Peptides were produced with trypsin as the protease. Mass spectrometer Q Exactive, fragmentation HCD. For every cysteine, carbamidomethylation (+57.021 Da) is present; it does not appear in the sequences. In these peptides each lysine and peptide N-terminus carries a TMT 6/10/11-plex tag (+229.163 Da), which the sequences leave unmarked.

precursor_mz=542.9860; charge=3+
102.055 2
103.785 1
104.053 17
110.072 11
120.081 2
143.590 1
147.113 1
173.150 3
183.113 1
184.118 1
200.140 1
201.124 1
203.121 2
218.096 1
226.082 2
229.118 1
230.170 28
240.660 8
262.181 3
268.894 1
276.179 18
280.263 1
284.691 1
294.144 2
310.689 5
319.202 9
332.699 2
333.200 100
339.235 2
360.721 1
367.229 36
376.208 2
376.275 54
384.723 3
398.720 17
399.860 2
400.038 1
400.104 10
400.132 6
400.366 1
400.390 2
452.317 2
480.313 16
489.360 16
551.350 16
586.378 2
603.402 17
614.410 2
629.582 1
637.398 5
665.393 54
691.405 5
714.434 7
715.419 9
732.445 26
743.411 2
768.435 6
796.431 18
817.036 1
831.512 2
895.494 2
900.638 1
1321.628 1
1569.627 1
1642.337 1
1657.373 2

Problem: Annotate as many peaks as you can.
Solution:
| m/z | ion |
|---|---|
| 333.200 | b4++ |
| 376.275 | y1+ |
| 665.393 | b4+ |
| 367.229 | b1+ |
| 230.170 | intact tag |
| 732.445 | y4+ |
| 276.179 | b3++ |
| 796.431 | b5+ |
| 104.053 | imm(M) |
| 398.720 | b5++ |
| 603.402 | y3+ |
| 489.360 | y2+ |
| 480.313 | b2+ |
| 551.350 | b3+ |
| 110.072 | imm(H) |
| 715.419 | y4-NH3+ |
| 240.660 | b2++ |
| 714.434 | y4-H2O+ |
| 768.435 | a5+ |
| 637.398 | a4+ |
| 339.235 | a1+ |
| 831.512 | y5+ |
| 452.317 | a2+ |
| 895.494 | b6+ |
| 102.055 | imm(E) |
| 586.378 | y3-NH3+ |
| 229.118 | int(VE) |
| 201.124 | int(VE-CO) |
| 184.118 | b1++ |

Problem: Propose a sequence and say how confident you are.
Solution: HIANMVENLK
Estimated confidence: 99%
Also possible: n/a